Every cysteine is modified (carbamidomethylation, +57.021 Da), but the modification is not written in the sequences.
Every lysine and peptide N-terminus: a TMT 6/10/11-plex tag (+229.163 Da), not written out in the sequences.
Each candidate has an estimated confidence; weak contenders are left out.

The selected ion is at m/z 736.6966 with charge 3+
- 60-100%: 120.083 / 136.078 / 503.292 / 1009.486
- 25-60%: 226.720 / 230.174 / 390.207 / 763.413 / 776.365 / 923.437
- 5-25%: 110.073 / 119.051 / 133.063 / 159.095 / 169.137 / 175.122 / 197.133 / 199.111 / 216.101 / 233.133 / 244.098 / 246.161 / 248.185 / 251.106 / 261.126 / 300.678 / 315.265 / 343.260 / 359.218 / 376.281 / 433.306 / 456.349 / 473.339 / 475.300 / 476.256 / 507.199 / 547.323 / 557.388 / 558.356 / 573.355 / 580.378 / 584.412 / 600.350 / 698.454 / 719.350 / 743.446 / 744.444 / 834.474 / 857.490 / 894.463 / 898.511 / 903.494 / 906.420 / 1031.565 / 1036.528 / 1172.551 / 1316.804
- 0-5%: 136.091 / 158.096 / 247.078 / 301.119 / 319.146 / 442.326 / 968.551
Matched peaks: 120.083 (immonium F); 136.078 (immonium Y); 158.096 (y1-NH3); 175.122 (y1); 216.101 (int NE-CO); 230.174 (intact tag); 233.133 (int PY-CO); 244.098 (int NE); 246.161 (y2); 247.078 (int MD); 261.126 (int PY); 301.119 (int GNE); 319.146 (int FGN); 390.207 (b1); 475.300 (a2); 476.256 (y4); 503.292 (b2); 507.199 (int PYMD); 600.350 (b3); 719.350 (y6); 763.413 (b4); 776.365 (y7); 894.463 (b5); 906.420 (y8-NH3); 923.437 (y8); 1009.486 (b6); 1036.528 (y9); 1172.551 (b7)
Best match: CLPYMDYIFGNETEAR
Match probability: 99%
Could also be: nothing close
PTMs: only the fixed ones; Elemental formula: C95[13C]4H147N22[15N]O30S2; Monoisotopic mass: 2207.0230 Da; Explained intensity: 69%; Backbone bonds with an ion: 13 of 15; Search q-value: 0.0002; Measured neutral mass: 2207.068 Da

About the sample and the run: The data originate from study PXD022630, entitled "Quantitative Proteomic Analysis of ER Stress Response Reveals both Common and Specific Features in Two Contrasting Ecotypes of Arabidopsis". Species: Arabidopsis thaliana. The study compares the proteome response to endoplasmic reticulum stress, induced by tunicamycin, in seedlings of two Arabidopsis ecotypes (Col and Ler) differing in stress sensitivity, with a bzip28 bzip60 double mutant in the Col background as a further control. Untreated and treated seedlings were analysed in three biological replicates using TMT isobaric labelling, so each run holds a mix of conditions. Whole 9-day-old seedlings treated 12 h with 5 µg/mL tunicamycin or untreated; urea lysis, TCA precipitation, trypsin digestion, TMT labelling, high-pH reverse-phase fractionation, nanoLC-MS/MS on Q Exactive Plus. Sample details: material: whole seedlings. Protease for the digest: trypsin. Fragmentation = HCD.